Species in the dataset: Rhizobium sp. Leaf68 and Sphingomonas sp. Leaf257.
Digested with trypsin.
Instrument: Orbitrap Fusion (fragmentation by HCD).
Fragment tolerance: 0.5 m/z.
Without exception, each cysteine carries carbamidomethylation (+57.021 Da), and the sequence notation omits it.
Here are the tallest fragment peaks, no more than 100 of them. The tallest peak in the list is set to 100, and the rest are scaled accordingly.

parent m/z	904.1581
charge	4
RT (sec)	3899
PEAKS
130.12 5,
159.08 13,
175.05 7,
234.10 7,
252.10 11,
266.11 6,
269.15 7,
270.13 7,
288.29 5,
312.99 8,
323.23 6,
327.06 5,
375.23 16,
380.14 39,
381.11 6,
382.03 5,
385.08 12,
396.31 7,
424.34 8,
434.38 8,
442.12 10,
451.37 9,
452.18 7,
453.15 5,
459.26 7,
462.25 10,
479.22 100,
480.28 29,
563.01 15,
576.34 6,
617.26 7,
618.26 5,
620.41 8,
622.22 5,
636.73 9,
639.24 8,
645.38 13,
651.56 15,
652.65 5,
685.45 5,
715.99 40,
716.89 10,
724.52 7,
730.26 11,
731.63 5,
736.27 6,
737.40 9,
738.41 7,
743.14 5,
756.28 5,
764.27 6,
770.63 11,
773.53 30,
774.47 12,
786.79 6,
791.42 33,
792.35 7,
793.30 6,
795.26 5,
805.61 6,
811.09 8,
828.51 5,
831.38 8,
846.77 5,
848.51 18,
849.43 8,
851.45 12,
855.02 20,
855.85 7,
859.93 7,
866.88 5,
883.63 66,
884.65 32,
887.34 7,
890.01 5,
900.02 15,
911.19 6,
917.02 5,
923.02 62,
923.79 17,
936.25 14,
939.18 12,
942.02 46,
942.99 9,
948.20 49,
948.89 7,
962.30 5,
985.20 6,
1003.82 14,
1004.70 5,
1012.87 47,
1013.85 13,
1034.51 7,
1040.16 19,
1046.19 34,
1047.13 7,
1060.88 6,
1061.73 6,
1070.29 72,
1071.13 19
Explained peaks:
ion	m/z
y1	175.05
y3	375.23
y11^2	651.56
y12^2	715.99
y13^2	773.53
y14^2	855.02
y15^2	883.63
y16^2	948.20
y17^2	1012.87
y18^2	1070.29
y24^3	923.02
y25^3	942.02
y28^3	1046.19
b3	252.10
b4	380.14
b5	479.22
b6	576.34
b8	791.42
b9	848.51
y16-H2O^2	939.18
b3-H2O	234.10
b5-NH3	462.25
b9-NH3	831.38
b17-H2O^2	851.45
b14^2 or b7-H2O	645.38
prec-H2O^4	900.02
imm. W	159.08
b4 M+1	381.11
b5 M+1	480.28
b8 M+1	792.35
b9 M+1	849.43
Match: GGHQVPSQGPGDDGWDEEGYDESQRAEILEVTR
Confidence: 99%
PTMs: none
Molecular formula: C151H225N45O59
Monoisotopic mass: 3612.5989 Da
Precursor mass error: +1.2 ppm
Explained intensity: 60%
From protein: DNA polymerase V family protein (N4G62_08555, A0ABU5LQ59)
Position in protein: 2-34
Residues whose order the peaks leave open: G1-H3, S7-Q8, P10-W15, S23-E30, V31-T32